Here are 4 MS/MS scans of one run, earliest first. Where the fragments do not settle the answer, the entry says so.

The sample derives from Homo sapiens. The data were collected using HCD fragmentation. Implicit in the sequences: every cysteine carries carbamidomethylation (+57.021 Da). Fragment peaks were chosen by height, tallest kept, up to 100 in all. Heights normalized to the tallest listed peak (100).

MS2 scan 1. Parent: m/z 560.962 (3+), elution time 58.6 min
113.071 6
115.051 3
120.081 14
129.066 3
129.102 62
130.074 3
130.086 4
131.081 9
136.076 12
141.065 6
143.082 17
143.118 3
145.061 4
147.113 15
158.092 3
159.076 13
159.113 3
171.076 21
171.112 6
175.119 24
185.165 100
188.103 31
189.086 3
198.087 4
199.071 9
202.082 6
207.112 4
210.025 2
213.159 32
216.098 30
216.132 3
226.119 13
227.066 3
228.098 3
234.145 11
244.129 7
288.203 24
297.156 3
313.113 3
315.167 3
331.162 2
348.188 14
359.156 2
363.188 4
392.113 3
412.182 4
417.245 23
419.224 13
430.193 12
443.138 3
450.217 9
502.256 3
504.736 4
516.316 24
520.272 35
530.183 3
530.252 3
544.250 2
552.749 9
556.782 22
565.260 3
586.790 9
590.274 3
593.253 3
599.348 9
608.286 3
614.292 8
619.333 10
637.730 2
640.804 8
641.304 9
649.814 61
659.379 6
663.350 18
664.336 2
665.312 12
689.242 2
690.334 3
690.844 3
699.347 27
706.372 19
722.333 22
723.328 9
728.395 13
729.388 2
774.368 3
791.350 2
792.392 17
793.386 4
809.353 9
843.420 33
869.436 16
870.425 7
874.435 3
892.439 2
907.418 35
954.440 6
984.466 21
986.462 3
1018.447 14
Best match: (+42.01)-KIVADKDYSVTANSK
Match confidence: 90%
Monoisotopic mass: 1679.8730 Da
Source protein: L-lactate dehydrogenase B chain (LDHB, P07195)
Protein's organism: Homo sapiens
Residues the ladder does not order: S9-V10
Fragment matches: y1-H2O at 129.102, y1-NH3 at 130.086, imm(Y) at 136.076, a1 at 143.118, y1 at 147.113, b1 at 171.112, y2-H2O at 216.132, y2 at 234.145, internal ADK at 315.167, y3-NH3 at 331.162, y3 at 348.188, internal DKD at 359.156, y4 at 419.224, internal ADKD at 430.193, y5-H2O at 502.256, y5 at 520.272, y10²⁺ at 556.782, y11²⁺ at 614.292, y12-H2O²⁺ at 640.804, y12-NH3²⁺ at 641.304, y12²⁺ at 649.814, y13²⁺ at 699.347, y7 at 706.372, y8 at 869.436, y9 at 984.466

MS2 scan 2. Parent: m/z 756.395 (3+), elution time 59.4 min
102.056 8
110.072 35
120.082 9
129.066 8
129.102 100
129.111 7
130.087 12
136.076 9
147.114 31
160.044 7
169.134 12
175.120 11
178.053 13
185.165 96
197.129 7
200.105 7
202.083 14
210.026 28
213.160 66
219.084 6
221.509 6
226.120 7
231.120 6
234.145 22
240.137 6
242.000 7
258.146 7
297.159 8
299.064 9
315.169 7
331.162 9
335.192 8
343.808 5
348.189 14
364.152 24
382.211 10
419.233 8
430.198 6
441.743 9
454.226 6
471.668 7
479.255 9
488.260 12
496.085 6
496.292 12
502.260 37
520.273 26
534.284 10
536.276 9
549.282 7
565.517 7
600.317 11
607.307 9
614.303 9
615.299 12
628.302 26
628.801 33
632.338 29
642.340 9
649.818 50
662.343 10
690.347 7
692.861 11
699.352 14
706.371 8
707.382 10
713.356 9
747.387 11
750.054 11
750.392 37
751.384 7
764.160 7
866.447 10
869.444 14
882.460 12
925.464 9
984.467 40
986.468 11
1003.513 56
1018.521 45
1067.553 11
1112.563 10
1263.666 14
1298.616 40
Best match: (+42.01)-FLQTPKIVADKDYSVTANSK
Match confidence: 90%
Monoisotopic mass: 2266.1845 Da
Source protein: L-lactate dehydrogenase B chain (LDHB, P07195)
Protein's organism: Homo sapiens
Residues the ladder does not order: F1-I7, S14-V15, T16-A17
Fragment matches: imm(F) at 120.082, y1-H2O at 129.102, y1-NH3 at 130.087, imm(Y) at 136.076, y1 at 147.114, y2 at 234.145, internal ADK at 315.169, y3-NH3 at 331.162, y3 at 348.189, internal ADKD at 430.198, y5-H2O at 502.260, y5 at 520.273, y11²⁺ at 614.303, y12²⁺ at 649.818, y13-H2O²⁺ at 690.347, y13²⁺ at 699.352, y7 at 706.371, y14-NH3²⁺ at 747.387, precursor-H2O³⁺ at 750.392, y8 at 869.444, y9 at 984.467, y10 at 1112.563, y12 at 1298.616

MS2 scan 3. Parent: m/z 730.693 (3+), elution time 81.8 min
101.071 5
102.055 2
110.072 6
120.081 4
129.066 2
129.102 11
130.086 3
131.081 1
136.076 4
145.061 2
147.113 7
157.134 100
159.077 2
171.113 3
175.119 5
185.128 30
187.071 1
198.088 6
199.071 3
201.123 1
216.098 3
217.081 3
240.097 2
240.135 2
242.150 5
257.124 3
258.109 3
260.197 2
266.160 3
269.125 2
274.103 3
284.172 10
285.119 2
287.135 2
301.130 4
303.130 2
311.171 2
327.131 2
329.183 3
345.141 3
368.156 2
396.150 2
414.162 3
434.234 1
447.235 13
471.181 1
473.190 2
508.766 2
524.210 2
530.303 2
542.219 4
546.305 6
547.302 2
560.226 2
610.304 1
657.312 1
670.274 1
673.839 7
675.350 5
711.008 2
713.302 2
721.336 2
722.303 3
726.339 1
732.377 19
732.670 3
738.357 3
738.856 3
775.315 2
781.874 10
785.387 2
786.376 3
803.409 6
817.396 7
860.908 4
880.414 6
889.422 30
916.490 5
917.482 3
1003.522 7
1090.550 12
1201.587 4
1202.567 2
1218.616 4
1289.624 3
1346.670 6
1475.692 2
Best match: ARAIGSASEGAQSSLQEVYHK with an M+1 precursor
Match confidence: 80%
Other possibilities: AR(+0.98)AIGSASEGAQSSLQEVYHK, probability 10%
Source protein: Proteasome subunit alpha type-5 (PSMA5, P28066)
Protein's organism: Homo sapiens
Fragment matches for the leading candidate: imm(Q) at 101.071, imm(E) at 102.055, imm(H) at 110.072, y1-H2O at 129.102, y1-NH3 at 130.086, imm(Y) at 136.076, y1 at 147.113, internal GSA-H2O at 198.088, internal GSA at 216.098, internal EGA-H2O at 240.097, internal AIG at 242.150, internal GAQ at 257.124, internal EGA at 258.109, y2-H2O at 266.160, internal AQS-H2O at 269.125, internal SEG at 274.103, y2 at 284.172, internal QSS-H2O at 285.119, internal AQS at 287.135, internal QSS at 303.130, internal SLQ-H2O at 311.171, internal SLQ at 329.183, internal ASEG at 345.141, y3 at 447.235, y4 at 546.305, y12²⁺ at 673.839, y5 at 675.350, y13²⁺ at 738.357, y13²⁺+i at 738.856, y14²⁺ at 781.874, y6-H2O at 785.387, y6-NH3 at 786.376, y6 at 803.409, y15²⁺ at 817.396, y16²⁺ at 860.908, y17-H2O²⁺ at 880.414, y17²⁺ at 889.422, y7 at 916.490, y8 at 1003.522, y9 at 1090.550, y10-NH3 at 1201.587, y10 at 1218.616, y12 at 1346.670, y13 at 1475.692

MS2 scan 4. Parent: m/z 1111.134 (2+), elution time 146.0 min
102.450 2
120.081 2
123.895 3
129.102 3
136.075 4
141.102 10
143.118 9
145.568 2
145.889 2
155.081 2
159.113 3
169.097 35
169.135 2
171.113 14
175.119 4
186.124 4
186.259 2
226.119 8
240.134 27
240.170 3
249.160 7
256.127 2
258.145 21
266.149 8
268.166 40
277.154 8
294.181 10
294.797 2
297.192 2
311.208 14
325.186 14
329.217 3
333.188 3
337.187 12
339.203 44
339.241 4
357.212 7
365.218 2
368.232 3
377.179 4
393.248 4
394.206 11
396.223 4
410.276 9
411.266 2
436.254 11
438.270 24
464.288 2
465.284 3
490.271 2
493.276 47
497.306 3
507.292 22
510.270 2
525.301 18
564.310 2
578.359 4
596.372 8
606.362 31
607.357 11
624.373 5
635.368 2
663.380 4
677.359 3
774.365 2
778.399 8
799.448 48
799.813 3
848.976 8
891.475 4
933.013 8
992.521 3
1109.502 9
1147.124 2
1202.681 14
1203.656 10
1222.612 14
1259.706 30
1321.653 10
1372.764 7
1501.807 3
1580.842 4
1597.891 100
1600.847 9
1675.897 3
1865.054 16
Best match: GLSVPAVPGALGPLTITSSAVTGR
Match confidence: 99%
Monoisotopic mass: 2220.2478 Da
Source protein: Polypyrimidine tract-binding protein 3 (PTBP3, O95758)
Protein's organism: Homo sapiens
Residues the ladder does not order: G1-L2, P5-A6, P8-A10, P13-L14, S18-V21, T22-G23
Fragment matches: internal PA-CO at 141.102, a2 at 143.118, internal PG at 155.081, internal PA at 169.097, b2 at 171.113, y1 at 175.119, internal PGA at 226.119, b3-H2O at 240.134, b3 at 258.145, internal VPA at 268.166, internal AVPG at 325.186, a4 at 329.217, y3 at 333.188, b4-H2O at 339.203, b4 at 357.212, internal PAVP at 365.218, internal PGALG at 396.223, b5-H2O at 436.254, internal PAVPGA at 493.276, a6 at 497.306, b6-H2O at 507.292, b6 at 525.301, a7 at 596.372, b7-H2O at 606.362, b7 at 624.373, y7 at 677.359, y8 at 778.399, y17²⁺ at 799.448, y18²⁺ at 848.976, y9 at 891.475, y20²⁺ at 933.013, y10 at 992.521, y12 at 1202.681, y13 at 1259.706, y14 at 1372.764, y17-NH3 at 1580.842, y17 at 1597.891, y20 at 1865.054